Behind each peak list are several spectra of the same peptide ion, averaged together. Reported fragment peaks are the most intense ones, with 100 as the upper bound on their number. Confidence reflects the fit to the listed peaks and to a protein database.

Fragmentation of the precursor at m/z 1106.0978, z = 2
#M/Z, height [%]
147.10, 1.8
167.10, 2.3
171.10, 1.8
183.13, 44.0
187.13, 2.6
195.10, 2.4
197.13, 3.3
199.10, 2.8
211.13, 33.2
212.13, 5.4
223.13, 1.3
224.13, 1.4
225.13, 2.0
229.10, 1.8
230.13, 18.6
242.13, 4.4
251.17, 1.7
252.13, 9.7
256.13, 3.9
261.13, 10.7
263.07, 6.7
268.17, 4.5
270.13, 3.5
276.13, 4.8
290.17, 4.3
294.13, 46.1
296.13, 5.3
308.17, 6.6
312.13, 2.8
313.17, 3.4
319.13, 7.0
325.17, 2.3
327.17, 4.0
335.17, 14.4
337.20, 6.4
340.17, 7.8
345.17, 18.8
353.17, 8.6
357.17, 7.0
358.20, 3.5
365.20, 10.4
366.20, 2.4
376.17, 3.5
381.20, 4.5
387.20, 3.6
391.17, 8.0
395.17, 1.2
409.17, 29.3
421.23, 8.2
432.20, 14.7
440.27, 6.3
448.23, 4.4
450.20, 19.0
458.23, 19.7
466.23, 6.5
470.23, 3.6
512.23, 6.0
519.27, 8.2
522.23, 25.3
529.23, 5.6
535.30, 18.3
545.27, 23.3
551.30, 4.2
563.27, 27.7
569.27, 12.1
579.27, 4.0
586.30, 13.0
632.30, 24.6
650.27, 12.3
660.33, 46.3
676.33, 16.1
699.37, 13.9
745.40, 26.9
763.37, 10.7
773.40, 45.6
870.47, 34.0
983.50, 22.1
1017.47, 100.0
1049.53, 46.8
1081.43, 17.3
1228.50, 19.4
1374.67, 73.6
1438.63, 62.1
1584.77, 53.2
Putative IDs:
* LPPGPTPLPIFGNFLQIDM(ox)K (confident)
Calculated mass: 2210.1809 Da
Protein match: Cytochrome P450 2C12, female-specific (Cyp2c12, P11510)
Species: Rattus norvegicus
Residues whose order the peaks leave open: P5-T6, G12-F14
Peak labels: 147.10: y(1) +K, 294.13: y(2) +M(ox), 409.17: y(3) +D, 522.23: y(4) +I, 650.27: y(5) +Q, 763.37: y(6) +L, 1081.43: y(9) +GNF, 1228.50: y(10) +F, 1438.63: y(12) +PI, 1049.53: y(19)^2, 211.13: b(2) +LP, 308.17: b(3) +P, 365.20: b(4) +G, 563.27: b(6) +PT, 660.33: b(7) +P, 773.40: b(8) +L, 870.47: b(9) +P, 983.50: b(10) +I, 276.13: y(2)-18, 391.17: y(3)-18, 290.17: b(3)-18, 545.27: b(6)-18, 183.13: a(2), 337.20: a(4), 535.30: a(6), 745.40: a(8), 632.30: a(7) or y(5)-18, 366.20: b(4)+i

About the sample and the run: This sample is of Rattus norvegicus origin. Fragmentation used: CID. Fragment masses are of low resolution, good to about 0.5 m/z.